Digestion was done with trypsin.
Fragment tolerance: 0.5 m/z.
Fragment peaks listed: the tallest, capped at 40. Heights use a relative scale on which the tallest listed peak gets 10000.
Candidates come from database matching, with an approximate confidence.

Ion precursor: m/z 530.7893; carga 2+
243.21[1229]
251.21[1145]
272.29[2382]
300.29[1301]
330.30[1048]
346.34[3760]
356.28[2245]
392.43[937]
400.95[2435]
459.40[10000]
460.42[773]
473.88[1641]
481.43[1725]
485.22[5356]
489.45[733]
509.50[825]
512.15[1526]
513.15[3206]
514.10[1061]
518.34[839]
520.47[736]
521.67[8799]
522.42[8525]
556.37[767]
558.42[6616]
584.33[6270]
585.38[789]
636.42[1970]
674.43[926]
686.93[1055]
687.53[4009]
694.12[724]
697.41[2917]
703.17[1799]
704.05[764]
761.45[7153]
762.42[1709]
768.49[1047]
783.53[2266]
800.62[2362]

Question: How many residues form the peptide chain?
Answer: 9 residues.

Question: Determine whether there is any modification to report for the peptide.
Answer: No reportable modification.

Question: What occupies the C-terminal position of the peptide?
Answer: Residue: lysine (K).

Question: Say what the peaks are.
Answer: 346.34 is y3 +AQK | 459.40 is y4 +L | 558.42 is y5 +V | 687.53 is y6 +E | 800.62 is y7 +L | 400.95 is y7++ | 783.53 is y7-NH3 | 243.21 is b2-H2O | 356.28 is b3-H2O | 584.33 is b5-H2O | 697.41 is b6-H2O | 768.49 is b7-H2O | 521.67 is precursor-H2O++ | 460.42 is y4 isotope

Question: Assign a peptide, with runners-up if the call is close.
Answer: EMLEVLAQK
Assignment confidence: 0.99
Next best: -

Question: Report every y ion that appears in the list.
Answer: y3, y4, y5, y6 and y7.